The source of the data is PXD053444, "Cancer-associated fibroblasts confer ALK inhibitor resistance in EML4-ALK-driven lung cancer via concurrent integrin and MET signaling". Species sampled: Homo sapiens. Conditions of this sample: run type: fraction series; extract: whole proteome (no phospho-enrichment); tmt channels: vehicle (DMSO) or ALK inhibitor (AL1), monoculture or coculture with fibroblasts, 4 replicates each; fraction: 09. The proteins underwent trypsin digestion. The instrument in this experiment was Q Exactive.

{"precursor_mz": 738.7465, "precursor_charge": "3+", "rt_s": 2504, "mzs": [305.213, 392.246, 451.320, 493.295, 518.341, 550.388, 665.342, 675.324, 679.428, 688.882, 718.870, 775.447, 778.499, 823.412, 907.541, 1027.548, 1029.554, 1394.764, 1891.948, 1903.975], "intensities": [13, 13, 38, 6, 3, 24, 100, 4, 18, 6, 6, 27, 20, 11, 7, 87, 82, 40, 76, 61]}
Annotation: 451.320 = y1 +K[TMTpro], 550.388 = y2 +V, 679.428 = y3 +E, 778.499 = y4 +V, 907.541 = y5 +E, 775.447 = y12++, 392.246 = b1 +[TMTpro]-S, 493.295 = b2 +T, 665.342 = b4 +GD, 823.412 = b6 +GT, 718.870 = b12++, 305.213 = tag ion
Interpretation: [TMTpro]-STGDGTLGRASEVEVK[TMTpro]
Probability: 99%
Mods: a TMTpro tag on the N-terminus and a TMTpro tag on K16
Calculated monoisotopic mass: 2213.2149 Da
From protein: Leucine-rich repeat flightless-interacting protein 1 (LRRFIP1, Q32MZ4)
Protein positions: 290-305
Species: Homo sapiens
Order taken from the database: G3-D4, G5-T6, L7-S11